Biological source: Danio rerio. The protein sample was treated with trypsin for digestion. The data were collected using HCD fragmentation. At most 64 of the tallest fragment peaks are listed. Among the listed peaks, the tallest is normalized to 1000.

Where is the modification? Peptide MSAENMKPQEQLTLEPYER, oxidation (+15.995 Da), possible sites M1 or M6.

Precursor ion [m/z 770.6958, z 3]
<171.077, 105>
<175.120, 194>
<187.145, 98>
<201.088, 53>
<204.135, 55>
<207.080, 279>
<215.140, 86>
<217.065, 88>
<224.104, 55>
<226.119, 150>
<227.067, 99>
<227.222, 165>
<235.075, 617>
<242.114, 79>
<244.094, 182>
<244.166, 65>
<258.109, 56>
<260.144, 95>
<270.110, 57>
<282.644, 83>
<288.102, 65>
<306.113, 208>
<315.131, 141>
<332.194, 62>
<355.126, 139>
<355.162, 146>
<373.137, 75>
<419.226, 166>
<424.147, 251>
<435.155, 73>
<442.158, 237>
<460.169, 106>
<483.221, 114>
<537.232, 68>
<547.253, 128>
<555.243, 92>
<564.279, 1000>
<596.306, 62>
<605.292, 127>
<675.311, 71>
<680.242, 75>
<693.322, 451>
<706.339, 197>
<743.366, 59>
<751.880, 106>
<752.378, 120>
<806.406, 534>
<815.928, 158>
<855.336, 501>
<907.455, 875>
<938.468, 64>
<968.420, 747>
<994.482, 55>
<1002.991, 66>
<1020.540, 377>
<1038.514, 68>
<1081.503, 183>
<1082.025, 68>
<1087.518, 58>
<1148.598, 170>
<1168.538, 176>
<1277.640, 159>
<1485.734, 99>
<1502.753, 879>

b2 at 235.075, b3 at 306.113 and b4 at 435.155: consistent with M1, not with M6. With the modification at M1, the peptide reads M[+15.9949]SAENMKPQEQLTLEPYER.

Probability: 99%
Explained peaks: 175.120 -> y1, 564.279 -> y4, 282.644 -> y4++, 693.322 -> y5, 806.406 -> y6, 907.455 -> y7, 1020.540 -> y8, 1148.598 -> y9, 1277.640 -> y10, 1502.753 -> y12, 751.880 -> y12++, 815.928 -> y13++, 938.468 -> y15++, 1002.991 -> y16++, 1038.514 -> y17++, 1082.025 -> y18++, 235.075 -> b2, 306.113 -> b3, 435.155 -> b4, 680.242 -> b6, 547.253 -> y4-NH3, 675.311 -> y5-H2O, 1485.734 -> y12-NH3, 743.366 -> y12-NH3++, 994.482 -> y16-NH3++, 171.077 -> b2-CH4SO, 217.065 -> b2-H2O, 242.114 -> b3-CH4SO, 288.102 -> b3-H2O, 207.080 -> a2, 187.145 -> internal LT-CO, 201.088 -> internal AE, 215.140 -> internal LT, 226.119 -> internal PQ, 244.094 -> internal EN, 258.109 -> internal QE, 260.144 -> internal MK, 315.131 -> internal AEN, 355.162 -> internal PQE, 483.221 -> internal PQEQ, 596.306 -> internal PQEQL, 752.378 -> y12++ isotope